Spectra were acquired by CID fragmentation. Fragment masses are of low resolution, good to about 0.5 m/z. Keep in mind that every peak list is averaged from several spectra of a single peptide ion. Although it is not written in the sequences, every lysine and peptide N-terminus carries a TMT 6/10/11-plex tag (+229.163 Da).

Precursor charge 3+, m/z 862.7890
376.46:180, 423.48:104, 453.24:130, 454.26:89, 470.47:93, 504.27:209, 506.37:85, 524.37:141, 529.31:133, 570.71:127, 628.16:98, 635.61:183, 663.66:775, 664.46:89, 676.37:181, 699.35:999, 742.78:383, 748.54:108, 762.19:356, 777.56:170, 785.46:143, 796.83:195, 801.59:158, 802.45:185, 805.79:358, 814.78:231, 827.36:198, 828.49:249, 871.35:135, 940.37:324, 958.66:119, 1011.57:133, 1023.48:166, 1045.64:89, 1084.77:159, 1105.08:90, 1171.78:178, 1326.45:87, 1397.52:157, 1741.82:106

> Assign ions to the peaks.
ion	m/z
y1	376.46
y2	504.27
y3	635.61
y4	748.54
y5(2+)	423.48
y6	958.66
y7	1045.64
b3	529.31
b4	676.37
b5	777.56
b6	940.37
b7	1011.57
b7(2+)	506.37
b10	1326.45
b10(2+)	663.66
b11	1397.52
b11(2+)	699.35
b12(2+)	742.78
b15	1741.82
b15(2+)	871.35
y5-H2O	827.36
y5-NH3	828.49
y8-H2O	1084.77
y9-H2O	1171.78
b13-H2O(2+)	762.19
b14-H2O(2+)	805.79
b14(2+) or y14-H2O(2+)	814.78

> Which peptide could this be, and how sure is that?
EAVFTYAEDAASGSLPLMQK [confident, 99%]